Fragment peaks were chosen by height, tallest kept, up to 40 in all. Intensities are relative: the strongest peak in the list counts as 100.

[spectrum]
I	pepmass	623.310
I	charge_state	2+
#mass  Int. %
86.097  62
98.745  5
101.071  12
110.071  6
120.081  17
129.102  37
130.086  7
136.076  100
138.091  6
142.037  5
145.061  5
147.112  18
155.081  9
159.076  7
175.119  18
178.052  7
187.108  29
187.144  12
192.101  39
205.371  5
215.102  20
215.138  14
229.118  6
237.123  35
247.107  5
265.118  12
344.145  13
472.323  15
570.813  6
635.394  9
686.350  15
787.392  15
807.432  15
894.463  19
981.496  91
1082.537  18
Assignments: y(1) 175.119, y(4) 472.323, y(6) 807.432, y(7) 894.463, y(8) 981.496, y(9) 1082.537, b(2) 265.118, b(2)-H2O 247.107, a(2) 237.123, imm L/I 86.097, imm Y 136.076
Ranking:
1. YTSSD(cam)YLAIR | 75%
Measured neutral mass: 1244.605 Da

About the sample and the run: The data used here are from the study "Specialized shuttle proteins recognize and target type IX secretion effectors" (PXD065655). The specimen is from Flavobacterium johnsoniae. Conditions of this sample: strain: CJ1827 (streptomycin-resistant derivative of ATCC 17061); material: cell lysate; medium: Casitone Yeast Extract (CYE); extract: anti-GFP co-immunoprecipitation after DSSO cross-linking. Protein digestion was performed with trypsin. Tandem mass spectra were obtained on Q Exactive Plus. Note that fragments of known charge are reported as if singly charged.